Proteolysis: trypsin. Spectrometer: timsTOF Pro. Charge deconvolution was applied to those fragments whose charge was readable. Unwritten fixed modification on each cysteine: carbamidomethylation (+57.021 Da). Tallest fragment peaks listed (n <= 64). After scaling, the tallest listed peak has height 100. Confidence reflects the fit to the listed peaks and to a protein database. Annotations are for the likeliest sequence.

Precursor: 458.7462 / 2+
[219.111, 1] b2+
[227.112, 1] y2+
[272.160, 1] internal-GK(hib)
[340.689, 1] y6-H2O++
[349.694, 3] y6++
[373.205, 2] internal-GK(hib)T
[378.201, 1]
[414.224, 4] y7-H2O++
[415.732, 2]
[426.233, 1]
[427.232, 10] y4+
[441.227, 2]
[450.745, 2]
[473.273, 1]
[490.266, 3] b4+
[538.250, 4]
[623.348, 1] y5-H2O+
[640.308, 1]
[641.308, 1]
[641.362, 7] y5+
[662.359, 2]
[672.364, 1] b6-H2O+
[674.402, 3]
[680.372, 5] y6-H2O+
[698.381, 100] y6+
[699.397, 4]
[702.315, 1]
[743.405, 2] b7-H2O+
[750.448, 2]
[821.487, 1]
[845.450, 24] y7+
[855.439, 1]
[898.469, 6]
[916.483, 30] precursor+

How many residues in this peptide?
Number of residues: 8.

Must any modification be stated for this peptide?
Yes, it bears hydroxyisobutyrylation on K4.

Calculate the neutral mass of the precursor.
Multiplying (m/z − 1.00728) by 2 gives a neutral mass of 915.478 Da.

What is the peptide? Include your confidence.
AFGK(hib)TVAH (confidence 90%)

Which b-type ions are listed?
b2 and b4.